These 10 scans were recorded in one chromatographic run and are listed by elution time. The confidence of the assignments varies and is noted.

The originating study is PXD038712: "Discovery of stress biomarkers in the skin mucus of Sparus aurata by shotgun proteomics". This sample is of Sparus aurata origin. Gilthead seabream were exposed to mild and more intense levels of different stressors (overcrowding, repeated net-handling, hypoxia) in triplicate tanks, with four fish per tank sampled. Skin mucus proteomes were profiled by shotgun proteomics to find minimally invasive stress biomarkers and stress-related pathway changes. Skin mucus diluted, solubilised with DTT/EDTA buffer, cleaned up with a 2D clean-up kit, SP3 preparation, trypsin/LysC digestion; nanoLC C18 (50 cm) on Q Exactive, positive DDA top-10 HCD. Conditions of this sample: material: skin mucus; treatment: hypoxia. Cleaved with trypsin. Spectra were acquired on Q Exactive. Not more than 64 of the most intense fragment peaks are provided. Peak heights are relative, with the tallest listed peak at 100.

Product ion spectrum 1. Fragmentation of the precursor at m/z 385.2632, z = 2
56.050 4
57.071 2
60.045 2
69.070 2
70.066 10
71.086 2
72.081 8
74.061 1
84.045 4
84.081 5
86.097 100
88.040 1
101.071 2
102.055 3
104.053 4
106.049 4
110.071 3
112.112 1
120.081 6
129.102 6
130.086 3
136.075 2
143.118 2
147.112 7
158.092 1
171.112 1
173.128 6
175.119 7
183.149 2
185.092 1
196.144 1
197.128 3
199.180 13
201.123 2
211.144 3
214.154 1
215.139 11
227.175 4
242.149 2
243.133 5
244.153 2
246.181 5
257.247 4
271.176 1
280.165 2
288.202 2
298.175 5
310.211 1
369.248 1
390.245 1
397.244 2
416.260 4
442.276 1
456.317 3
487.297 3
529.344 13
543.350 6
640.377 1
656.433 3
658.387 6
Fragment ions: {"86.097": "immonium L/I", "199.180": "a2", "70.066": "immonium P", "72.081": "immonium V", "147.112": "y1", "543.350": "y5", "173.128": "internal LS-CO", "129.102": "y1-H2O", "84.081": "immonium K-NH3", "298.175": "internal LSP", "246.181": "y2", "227.175": "b2", "130.086": "y1-NH3", "456.317": "y4", "656.433": "y6", "211.144": "internal PL", "201.123": "internal LS", "280.165": "internal LSP-H2O", "397.244": "internal SPLV", "60.045": "immonium S", "183.149": "internal PL-CO", "185.092": "internal SP", "310.211": "internal PLV"}
Putative peptide: ILSPLVK
Estimated confidence: 75%

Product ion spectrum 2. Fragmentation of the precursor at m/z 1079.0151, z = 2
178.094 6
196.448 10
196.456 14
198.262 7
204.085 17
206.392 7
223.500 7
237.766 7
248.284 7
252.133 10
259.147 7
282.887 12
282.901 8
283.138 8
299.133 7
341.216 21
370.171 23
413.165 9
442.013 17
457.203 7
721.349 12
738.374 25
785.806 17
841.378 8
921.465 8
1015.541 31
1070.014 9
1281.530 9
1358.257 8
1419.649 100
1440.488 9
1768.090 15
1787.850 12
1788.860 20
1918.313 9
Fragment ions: {"1419.649": "y13", "738.374": "b8", "370.171": "b4", "1788.860": "y17 M+1", "1787.850": "y17", "721.349": "b8-NH3", "1070.014": "parent-H2O^2", "283.138": "internal PNA", "299.133": "b3"}
Putative peptide: SPNAPTAVPSQADSTSLEQEK
Estimated confidence: 60%

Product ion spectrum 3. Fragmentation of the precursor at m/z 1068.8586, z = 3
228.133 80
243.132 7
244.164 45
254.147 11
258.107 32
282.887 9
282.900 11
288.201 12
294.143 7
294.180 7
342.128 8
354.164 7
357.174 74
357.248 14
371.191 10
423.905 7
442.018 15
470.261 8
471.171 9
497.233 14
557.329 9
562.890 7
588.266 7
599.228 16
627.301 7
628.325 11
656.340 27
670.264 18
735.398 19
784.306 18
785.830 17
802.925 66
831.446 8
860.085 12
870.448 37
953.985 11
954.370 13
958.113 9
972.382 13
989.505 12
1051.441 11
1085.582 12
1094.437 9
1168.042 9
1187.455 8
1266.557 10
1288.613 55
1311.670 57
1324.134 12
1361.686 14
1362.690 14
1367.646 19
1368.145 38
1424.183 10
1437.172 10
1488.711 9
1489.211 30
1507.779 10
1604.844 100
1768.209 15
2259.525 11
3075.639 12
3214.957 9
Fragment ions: no ion series assigned
Putative peptide: not identified

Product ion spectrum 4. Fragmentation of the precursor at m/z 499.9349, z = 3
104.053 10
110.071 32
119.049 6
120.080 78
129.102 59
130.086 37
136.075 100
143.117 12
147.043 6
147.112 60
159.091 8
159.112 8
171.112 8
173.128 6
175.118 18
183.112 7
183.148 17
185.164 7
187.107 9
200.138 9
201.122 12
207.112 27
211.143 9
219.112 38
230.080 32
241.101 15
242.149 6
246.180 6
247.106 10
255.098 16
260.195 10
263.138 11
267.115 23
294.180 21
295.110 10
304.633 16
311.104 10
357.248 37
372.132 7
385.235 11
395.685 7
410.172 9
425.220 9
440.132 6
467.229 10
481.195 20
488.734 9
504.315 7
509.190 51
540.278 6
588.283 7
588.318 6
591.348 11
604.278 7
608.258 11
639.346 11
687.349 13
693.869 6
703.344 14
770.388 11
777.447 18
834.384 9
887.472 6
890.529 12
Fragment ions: no ion series assigned
Putative peptide: unknown
Part of the spectrum fits: YM[Oxidation]VYMFK, 2+, precursor 499.23. Ions: y1 147.112, y2 294.180, b2 311.104, b3 410.172, y3 425.220, y4 588.283, y5 687.349, y6 834.384

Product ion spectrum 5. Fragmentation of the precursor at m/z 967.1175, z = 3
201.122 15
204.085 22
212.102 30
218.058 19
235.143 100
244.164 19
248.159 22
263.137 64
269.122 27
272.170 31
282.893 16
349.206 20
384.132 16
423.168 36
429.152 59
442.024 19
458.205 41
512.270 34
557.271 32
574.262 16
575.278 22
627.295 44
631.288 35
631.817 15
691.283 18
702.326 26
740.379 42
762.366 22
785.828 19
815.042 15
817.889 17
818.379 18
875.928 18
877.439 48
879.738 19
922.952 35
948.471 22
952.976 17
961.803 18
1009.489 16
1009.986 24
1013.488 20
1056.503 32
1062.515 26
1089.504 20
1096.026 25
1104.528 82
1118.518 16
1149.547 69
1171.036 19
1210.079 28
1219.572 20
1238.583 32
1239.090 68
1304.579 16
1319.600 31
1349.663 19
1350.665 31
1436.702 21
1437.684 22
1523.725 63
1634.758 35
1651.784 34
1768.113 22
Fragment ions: no ion series assigned
Putative peptide: unknown

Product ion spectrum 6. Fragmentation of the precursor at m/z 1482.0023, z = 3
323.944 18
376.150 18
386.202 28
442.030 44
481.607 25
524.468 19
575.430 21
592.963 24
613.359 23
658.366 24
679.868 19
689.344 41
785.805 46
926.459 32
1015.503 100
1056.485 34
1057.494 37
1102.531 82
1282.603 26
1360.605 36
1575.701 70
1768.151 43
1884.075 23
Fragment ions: no ion series assigned
Putative peptide: not identified

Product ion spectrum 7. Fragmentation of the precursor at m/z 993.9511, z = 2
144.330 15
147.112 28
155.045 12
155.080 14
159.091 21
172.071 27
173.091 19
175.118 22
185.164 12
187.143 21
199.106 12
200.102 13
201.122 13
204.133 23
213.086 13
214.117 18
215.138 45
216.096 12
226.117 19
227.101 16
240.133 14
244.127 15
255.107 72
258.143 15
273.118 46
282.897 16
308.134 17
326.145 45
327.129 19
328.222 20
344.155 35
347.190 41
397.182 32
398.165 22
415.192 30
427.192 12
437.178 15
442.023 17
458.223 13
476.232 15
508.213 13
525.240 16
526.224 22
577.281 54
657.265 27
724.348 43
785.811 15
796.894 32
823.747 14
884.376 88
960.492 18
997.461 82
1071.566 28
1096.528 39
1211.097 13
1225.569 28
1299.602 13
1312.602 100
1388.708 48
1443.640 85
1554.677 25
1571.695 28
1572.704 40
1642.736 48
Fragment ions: no ion series assigned
Putative peptide: none found
Part of the spectrum fits: GNTAAQMSEVLC[Carbamidomethyl]FTEAEK, 2+, precursor 993.45. Ions: y1 147.112, b2 172.071, b3 273.118, b4 344.155, y3 347.190, b5 415.192, y4 476.232, y5 577.281, y6 724.348, y7 884.376, y8 997.461, y9 1096.528, y10 1225.569, y11 1312.602, y12 1443.640, y14 1642.736

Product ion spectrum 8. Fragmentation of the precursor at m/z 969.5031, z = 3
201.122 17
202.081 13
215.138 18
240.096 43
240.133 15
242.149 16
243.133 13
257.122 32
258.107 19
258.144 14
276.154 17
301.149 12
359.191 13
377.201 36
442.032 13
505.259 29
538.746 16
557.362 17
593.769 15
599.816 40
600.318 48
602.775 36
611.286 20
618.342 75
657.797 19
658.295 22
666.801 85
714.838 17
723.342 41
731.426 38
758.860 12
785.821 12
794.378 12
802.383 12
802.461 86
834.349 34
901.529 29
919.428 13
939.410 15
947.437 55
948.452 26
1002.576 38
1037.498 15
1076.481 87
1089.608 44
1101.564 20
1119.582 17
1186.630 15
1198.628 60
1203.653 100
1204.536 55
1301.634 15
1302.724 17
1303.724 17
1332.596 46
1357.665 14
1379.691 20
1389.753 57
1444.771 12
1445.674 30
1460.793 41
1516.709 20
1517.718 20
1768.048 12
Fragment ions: no ion series assigned
Putative peptide: no peptide assigned

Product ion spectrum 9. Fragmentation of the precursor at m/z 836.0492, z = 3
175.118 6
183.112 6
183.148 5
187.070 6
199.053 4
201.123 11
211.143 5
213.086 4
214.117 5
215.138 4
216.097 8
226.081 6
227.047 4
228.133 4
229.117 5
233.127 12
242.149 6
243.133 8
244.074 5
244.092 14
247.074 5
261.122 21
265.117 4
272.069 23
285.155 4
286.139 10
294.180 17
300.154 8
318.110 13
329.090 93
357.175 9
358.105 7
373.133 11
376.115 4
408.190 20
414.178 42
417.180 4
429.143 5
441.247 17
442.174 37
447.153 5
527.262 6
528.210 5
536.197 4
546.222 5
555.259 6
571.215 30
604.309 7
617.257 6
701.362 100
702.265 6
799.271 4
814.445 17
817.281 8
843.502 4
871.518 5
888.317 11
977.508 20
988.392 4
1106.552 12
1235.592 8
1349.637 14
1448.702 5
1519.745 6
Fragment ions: no ion series assigned
Putative peptide: unknown

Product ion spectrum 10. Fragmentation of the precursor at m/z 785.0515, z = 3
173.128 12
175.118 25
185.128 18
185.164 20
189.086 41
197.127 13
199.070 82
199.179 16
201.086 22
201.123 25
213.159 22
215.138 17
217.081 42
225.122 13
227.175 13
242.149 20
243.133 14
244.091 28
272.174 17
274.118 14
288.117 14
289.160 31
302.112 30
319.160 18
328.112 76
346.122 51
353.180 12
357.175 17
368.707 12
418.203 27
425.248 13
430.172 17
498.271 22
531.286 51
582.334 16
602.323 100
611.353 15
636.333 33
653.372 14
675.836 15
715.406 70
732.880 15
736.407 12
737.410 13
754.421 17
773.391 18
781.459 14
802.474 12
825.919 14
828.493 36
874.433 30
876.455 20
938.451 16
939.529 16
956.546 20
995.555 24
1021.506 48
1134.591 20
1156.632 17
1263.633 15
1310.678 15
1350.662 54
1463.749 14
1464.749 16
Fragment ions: no ion series assigned
Putative peptide: no peptide assigned
Part of the spectrum fits: RTGPAVATLAGVSEAESLIADNEVAVIGFFK, 4+, precursor 783.92. Ions: y4 498.271, b6 582.334, y5 611.353, b7 653.372, b8 754.421, y7 781.459